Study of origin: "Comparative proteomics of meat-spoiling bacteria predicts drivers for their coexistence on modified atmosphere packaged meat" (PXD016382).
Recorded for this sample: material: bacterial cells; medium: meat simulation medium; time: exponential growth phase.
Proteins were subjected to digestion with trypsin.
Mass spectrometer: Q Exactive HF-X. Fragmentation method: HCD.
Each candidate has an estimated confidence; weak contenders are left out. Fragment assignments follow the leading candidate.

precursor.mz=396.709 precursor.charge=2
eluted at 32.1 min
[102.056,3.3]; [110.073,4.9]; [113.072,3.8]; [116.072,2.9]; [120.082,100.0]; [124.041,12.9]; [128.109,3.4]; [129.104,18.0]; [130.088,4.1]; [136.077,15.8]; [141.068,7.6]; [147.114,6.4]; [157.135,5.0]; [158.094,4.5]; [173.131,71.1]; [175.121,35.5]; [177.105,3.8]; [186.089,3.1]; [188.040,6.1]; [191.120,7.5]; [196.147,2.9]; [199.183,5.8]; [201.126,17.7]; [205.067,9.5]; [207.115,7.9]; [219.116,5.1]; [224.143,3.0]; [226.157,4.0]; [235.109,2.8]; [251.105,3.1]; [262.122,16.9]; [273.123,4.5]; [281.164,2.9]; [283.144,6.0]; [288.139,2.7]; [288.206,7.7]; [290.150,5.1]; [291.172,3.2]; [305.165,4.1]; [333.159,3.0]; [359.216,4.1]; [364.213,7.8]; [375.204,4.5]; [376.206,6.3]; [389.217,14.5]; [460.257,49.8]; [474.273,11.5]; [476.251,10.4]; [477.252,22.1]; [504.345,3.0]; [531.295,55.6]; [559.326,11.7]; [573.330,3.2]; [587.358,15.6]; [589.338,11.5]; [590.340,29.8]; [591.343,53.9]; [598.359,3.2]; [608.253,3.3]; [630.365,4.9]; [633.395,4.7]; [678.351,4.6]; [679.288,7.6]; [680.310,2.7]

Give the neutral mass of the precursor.
Neutral mass: 791.403 Da; formula: (m/z − 1.00728) × 2.

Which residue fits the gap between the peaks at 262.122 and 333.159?
Measured gap 71.037 versus residue mass 71.037: a match to alanine (A).

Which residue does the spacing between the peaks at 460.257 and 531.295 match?
Taking the difference yields 71.038, in agreement with alanine (A), residue mass 71.037.

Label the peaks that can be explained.
175.121: y1 +R | 290.150: y2 +D | 389.217: y3 +V | 460.257: y4 +A | 531.295: y5 +A | 262.122: b3 +GGF | 333.159: b4 +A | 158.094: y1-17 | 273.123: y2-17 | 305.165: a4 | 120.082: imm(F)

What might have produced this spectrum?
GGFAAVDR (confidence 0.99)

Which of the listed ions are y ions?
y1, y2, y3, y4 and y5.

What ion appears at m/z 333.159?
At m/z 333.159: b4, corresponding to the first 4 residues (GGFA), charge 1+.